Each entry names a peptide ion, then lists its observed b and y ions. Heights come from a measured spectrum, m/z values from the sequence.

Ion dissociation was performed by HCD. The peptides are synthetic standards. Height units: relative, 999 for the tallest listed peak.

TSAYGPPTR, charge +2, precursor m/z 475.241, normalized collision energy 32
175.119 ... 64 (y1)
189.087 ... 196 (b2)
235.640 ... 115 (y4++)
260.124 ... 110 (b3)
264.150 ... 6 (y5++)
276.167 ... 7 (y2)
345.682 ... 37 (y6++)
373.219 ... 51 (y3)
470.272 ... 403 (y4)
527.294 ... 999 (y5)
690.357 ... 668 (y6)
761.394 ... 572 (y7)
848.426 ... 107 (y8)

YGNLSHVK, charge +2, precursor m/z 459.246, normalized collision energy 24
147.113 ... 297 (y1)
221.092 ... 616 (b2)
246.181 ... 215 (y2)
292.182 ... 6 (y5++)
335.135 ... 495 (b3)
336.659 ... 15 (b6++)
349.203 ... 268 (y6++)
377.714 ... 282 (y7++)
383.240 ... 133 (y3)
386.193 ... 8 (b7++)
448.219 ... 77 (b4)
470.272 ... 719 (y4)
535.251 ... 16 (b5)
583.356 ... 358 (y5)
672.310 ... 103 (b6)
697.399 ... 602 (y6)
754.421 ... 999 (y7)
771.378 ... 151 (b7)

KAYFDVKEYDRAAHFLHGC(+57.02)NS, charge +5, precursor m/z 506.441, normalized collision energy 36
106.050 ... 999 (y1)
200.139 ... 135 (b2)
220.093 ... 47 (y2)
313.153 ... 14 (b5++)
363.203 ... 169 (b3)
491.256 ... 71 (b8++)
510.271 ... 104 (b4)
519.928 ... 161 (b13+++)
565.614 ... 146 (b14+++)
572.787 ... 44 (b9++)
614.637 ... 102 (b15+++)
625.298 ... 877 (b5)
630.301 ... 54 (b10++)
652.332 ... 74 (b16+++)
708.351 ... 53 (b11++)
724.366 ... 113 (b6)
770.369 ... 68 (b19+++)
779.388 ... 79 (b13++)
847.918 ... 99 (b14++)
921.452 ... 48 (b15++)
977.994 ... 32 (b16++)

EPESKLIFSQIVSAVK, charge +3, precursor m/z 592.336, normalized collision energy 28
147.113 ... 227 (y1)
227.103 ... 152 (b2)
246.181 ... 80 (y2)
308.705 ... 43 (y6++)
317.218 ... 89 (y3)
372.734 ... 38 (y7++)
399.224 ... 43 (b7++)
404.250 ... 479 (y4)
416.250 ... 128 (y8++)
503.319 ... 999 (y5)
580.303 ... 117 (b10++)
616.403 ... 687 (y6)
636.845 ... 48 (b11++)
684.356 ... 108 (b6)
744.461 ... 222 (y7)
797.440 ... 196 (b7)
944.509 ... 179 (b8)
978.562 ... 321 (y9)
1031.541 ... 83 (b9)
1091.646 ... 202 (y10)
1159.599 ... 127 (b10)

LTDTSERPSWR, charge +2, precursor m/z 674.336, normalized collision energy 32
175.119 ... 402 (y1)
215.139 ... 152 (b2)
330.166 ... 39 (b3)
351.196 ... 217 (y5++)
431.214 ... 29 (b4)
459.233 ... 35 (y7++)
509.757 ... 999 (y8++)
545.283 ... 344 (y4)
567.270 ... 94 (y9++)
617.794 ... 80 (y10++)
701.384 ... 38 (y5)
803.389 ... 135 (b7)
900.442 ... 109 (b8)
1173.553 ... 61 (b10)

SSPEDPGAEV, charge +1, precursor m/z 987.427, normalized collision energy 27
247.129 ... 8 (y2)
318.166 ... 7 (y3)
375.187 ... 6 (y4)
472.240 ... 999 (y5)
516.194 ... 33 (b5)
587.267 ... 146 (y6)
613.246 ... 15 (b6)
670.268 ... 38 (b7)
741.305 ... 222 (b8)
813.362 ... 443 (y8)
870.348 ... 203 (b9)
900.395 ... 10 (y9)

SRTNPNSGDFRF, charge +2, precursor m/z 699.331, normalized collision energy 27
244.140 ... 20 (b2)
322.187 ... 75 (y2)
459.231 ... 42 (b4)
469.256 ... 848 (y3)
616.792 ... 96 (b11++)
929.407 ... 999 (b9)
939.432 ... 98 (y8)
1053.475 ... 20 (y9)
1076.476 ... 22 (b10)
1154.522 ... 60 (y10)

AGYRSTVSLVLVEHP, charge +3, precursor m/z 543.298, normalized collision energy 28
116.071 ... 282 (y1)
129.066 ... 29 (b2)
253.130 ... 160 (y2)
297.666 ... 68 (y5++)
347.200 ... 59 (y6++)
382.172 ... 160 (y3)
411.709 ... 103 (b8++)
448.230 ... 30 (b4)
468.251 ... 115 (b9++)
481.241 ... 494 (y4)
517.785 ... 108 (b10++)
594.325 ... 999 (y5)
636.310 ... 101 (b6)
693.393 ... 420 (y6)
735.378 ... 224 (b7)
806.477 ... 76 (y7)
822.410 ... 317 (b8)
893.509 ... 98 (y8)
935.495 ... 614 (b9)
1034.563 ... 192 (b10)

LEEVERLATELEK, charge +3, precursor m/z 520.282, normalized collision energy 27
147.113 ... 28 (y1)
243.134 ... 164 (b2)
276.155 ... 16 (y2)
372.177 ... 21 (b3)
378.698 ... 8 (b6++)
389.239 ... 18 (y3)
435.240 ... 2 (b7++)
470.759 ... 3 (b8++)
480.280 ... 19 (y8++)
518.282 ... 6 (y4)
544.801 ... 61 (y9++)
585.804 ... 3 (b10++)
594.335 ... 146 (y10++)
619.330 ... 23 (y5)
658.856 ... 999 (y11++)
690.367 ... 15 (y6)
723.378 ... 615 (y12++)
756.389 ... 4 (b6)
803.451 ... 6 (y7)
1041.557 ... 19 (b9)
1170.600 ... 30 (b10)

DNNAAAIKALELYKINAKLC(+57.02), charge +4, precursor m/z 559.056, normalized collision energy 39
179.048 ... 999 (y1)
230.077 ... 555 (b2)
292.133 ... 460 (y2)
337.188 ... 17 (y8+++)
344.120 ... 145 (b3)
415.157 ... 65 (b4)
420.228 ... 270 (y3)
423.747 ... 215 (y7++)
486.194 ... 16 (b5)
491.265 ... 201 (y4)
505.279 ... 122 (y8++)
521.969 ... 90 (y13+++)
561.821 ... 105 (y9++)
583.343 ... 65 (y15+++)
605.308 ... 407 (y5)
607.022 ... 45 (y16+++)
626.342 ... 109 (y10++)
630.701 ... 31 (y17+++)
682.884 ... 94 (y11++)
718.392 ... 676 (y6)
718.403 ... 676 (y12++)
782.450 ... 173 (y13++)
846.487 ... 196 (y7)
874.511 ... 31 (y15++)
945.548 ... 58 (y17++)
1009.550 ... 129 (y8)
1122.634 ... 59 (y9)
1251.677 ... 34 (y10)
1435.798 ... 34 (y12)

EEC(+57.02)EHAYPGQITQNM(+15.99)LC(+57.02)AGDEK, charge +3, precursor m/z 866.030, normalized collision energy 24
147.113 ... 86 (y1)
259.092 ... 23 (b2)
276.155 ... 169 (y2)
391.182 ... 82 (y3)
448.204 ... 317 (y4)
470.199 ... 31 (y8++)
519.241 ... 332 (y5)
527.221 ... 86 (y9++)
537.203 ... 24 (b9++)
548.166 ... 18 (b4)
591.250 ... 154 (y10++)
601.233 ... 501 (b10++)
641.774 ... 448 (y11++)
657.775 ... 252 (b11++)
679.272 ... 458 (y6)
685.225 ... 58 (b5)
698.316 ... 146 (y12++)
708.298 ... 240 (b12++)
756.262 ... 192 (b6)
772.328 ... 126 (b13++)
792.356 ... 391 (y7)
829.349 ... 83 (b14++)
839.382 ... 622 (y15++)
902.867 ... 225 (b15++)
919.325 ... 999 (b7)
920.914 ... 33 (y16++)
939.391 ... 250 (y8)
959.409 ... 71 (b16++)
1016.378 ... 20 (b8)
1039.424 ... 52 (b17++)
1053.434 ... 614 (y9)
1073.399 ... 86 (b9)
1074.943 ... 43 (b18++)
1103.453 ... 16 (b19++)
1160.967 ... 16 (b20++)
1181.493 ... 302 (y10)
1201.458 ... 529 (b10)
1225.488 ... 21 (b21++)
1282.540 ... 527 (y11)
1314.542 ... 300 (b11)
1395.624 ... 84 (y12)
1415.590 ... 80 (b12)
1543.648 ... 28 (b13)
1580.704 ... 22 (y14)
1657.691 ... 27 (b14)

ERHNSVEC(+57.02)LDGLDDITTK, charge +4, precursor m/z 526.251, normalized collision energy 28
147.113 ... 82 (y1)
248.160 ... 114 (y2)
312.646 ... 79 (b5++)
349.208 ... 238 (y3)
362.180 ... 74 (b6++)
414.184 ... 16 (b10+++)
423.210 ... 18 (b3)
426.702 ... 255 (b7++)
462.292 ... 135 (y4)
506.717 ... 783 (b8++)
537.253 ... 38 (b4)
563.259 ... 123 (b9++)
577.319 ... 245 (y5)
606.284 ... 17 (y16+++)
620.772 ... 186 (b10++)
624.285 ... 44 (b5)
649.283 ... 427 (b11++)
692.346 ... 999 (y6)
705.825 ... 20 (b12++)
723.353 ... 90 (b6)
805.430 ... 59 (y7)
820.852 ... 33 (b14++)
852.396 ... 149 (b7)
862.452 ... 231 (y8)
977.479 ... 91 (y9)
1012.427 ... 40 (b8)

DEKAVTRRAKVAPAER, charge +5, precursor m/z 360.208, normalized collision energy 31
175.119 ... 514 (y1)
236.629 ... 172 (y4++)
245.077 ... 68 (b2)
304.162 ... 872 (y2)
373.172 ... 9 (b3)
375.199 ... 999 (y3)
385.891 ... 20 (b10+++)
418.914 ... 61 (b11+++)
418.918 ... 61 (y11+++)
442.593 ... 470 (b12+++)
444.209 ... 17 (b4)
451.941 ... 27 (y12+++)
472.251 ... 235 (y4)
474.944 ... 12 (b13+++)
475.620 ... 34 (y13+++)
514.286 ... 14 (b9++)
518.318 ... 13 (y14+++)
578.333 ... 73 (b10++)
627.867 ... 36 (b11++)
627.873 ... 36 (y11++)
663.386 ... 10 (b12++)

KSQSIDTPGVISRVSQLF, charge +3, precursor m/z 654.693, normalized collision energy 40
166.086 ... 999 (y1)
216.134 ... 48 (b2)
279.170 ... 192 (y2)
344.193 ... 84 (b3)
380.695 ... 25 (b7++)
431.225 ... 76 (b4)
544.309 ... 104 (b5)
659.336 ... 234 (b6)
685.375 ... 69 (b13++)
734.910 ... 28 (b14++)
749.430 ... 64 (y6)
760.384 ... 222 (b7)
836.462 ... 299 (y7)
842.455 ... 120 (b16++)
914.458 ... 202 (b9)
949.547 ... 296 (y8)
1048.615 ... 37 (y9)
1105.636 ... 95 (y10)
1202.689 ... 34 (y11)